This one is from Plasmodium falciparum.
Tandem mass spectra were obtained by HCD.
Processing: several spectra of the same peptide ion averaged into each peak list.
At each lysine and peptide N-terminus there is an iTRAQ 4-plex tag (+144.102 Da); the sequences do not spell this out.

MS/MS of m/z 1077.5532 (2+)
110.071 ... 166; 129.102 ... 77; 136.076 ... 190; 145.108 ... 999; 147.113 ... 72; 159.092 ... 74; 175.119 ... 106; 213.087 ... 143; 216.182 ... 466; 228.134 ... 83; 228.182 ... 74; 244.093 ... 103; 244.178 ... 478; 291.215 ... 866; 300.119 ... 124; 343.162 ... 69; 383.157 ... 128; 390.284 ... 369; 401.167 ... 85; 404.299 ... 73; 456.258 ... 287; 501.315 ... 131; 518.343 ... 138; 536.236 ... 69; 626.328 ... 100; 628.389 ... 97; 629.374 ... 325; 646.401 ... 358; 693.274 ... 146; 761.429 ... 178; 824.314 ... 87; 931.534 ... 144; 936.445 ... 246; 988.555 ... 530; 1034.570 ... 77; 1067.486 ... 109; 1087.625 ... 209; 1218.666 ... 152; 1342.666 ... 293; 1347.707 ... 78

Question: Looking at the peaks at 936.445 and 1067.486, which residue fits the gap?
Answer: The spacing of 131.041 matches methionine (M), whose residue mass is 131.040.

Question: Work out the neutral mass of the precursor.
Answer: Applying (m/z − 1.00728) × 2 yields 2153.092 Da.

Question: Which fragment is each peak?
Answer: 291.215 y1 +K, 390.284 y2 +V, 518.343 y3 +Q, 646.401 y4 +Q, 761.429 y5 +D, 931.534 y7 +GL, 988.555 y8 +G, 1087.625 y9 +V, 1218.666 y10 +M, 1347.707 y11 +E, 244.178 b1 +V, 456.258 b3 +PD, 936.445 b7, 1067.486 b8 +M, 501.315 y3-NH3, 628.389 y4-H2O, 629.374 y4-NH3, 626.328 b5-H2O, 216.182 a1, 213.087 int PD, 228.134 int QV, 244.093 int DQ, 300.119 int PDS, 343.162 int GGLD, 401.167 int PDST, 693.274 int PDSTYE, 136.076 Imm-Y, 145.108 whole tag

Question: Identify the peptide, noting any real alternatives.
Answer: VPDSTYEMVGGLDQQVK
Assignment confidence: 99%
Competing matches: -

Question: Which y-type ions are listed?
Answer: y1, y2, y3, y4, y5, y7, y8, y9, y10 and y11.